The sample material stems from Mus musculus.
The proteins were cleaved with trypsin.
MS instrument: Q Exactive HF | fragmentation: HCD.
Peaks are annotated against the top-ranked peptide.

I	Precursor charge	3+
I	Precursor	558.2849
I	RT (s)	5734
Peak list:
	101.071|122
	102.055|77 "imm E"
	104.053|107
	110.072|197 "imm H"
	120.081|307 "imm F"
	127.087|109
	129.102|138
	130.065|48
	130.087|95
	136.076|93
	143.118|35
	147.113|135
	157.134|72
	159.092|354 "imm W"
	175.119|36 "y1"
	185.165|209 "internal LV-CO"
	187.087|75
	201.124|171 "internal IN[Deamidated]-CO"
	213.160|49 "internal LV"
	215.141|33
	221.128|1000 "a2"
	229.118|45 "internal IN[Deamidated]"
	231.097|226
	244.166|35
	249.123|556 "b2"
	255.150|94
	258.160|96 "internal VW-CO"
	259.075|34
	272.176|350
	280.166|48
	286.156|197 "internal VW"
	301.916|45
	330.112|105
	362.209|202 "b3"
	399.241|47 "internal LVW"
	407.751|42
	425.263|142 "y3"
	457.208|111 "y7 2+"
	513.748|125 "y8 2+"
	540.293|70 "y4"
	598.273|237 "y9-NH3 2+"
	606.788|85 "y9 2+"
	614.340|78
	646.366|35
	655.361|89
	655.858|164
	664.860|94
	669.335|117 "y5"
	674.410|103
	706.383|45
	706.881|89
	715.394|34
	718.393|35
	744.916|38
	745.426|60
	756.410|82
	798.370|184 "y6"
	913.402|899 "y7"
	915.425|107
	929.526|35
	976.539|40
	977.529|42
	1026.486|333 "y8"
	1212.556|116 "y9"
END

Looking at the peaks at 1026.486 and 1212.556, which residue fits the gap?
The separation is 186.070, consistent with tryptophan (W) at residue mass 186.079.

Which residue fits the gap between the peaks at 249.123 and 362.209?
Subtraction gives 113.086, which matches the residue mass of leucine or isoleucine (L/I) (113.084).

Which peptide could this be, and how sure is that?
TFLVWIN[Deamidated]EEDHLR
Conf.: very high
Next best: n/a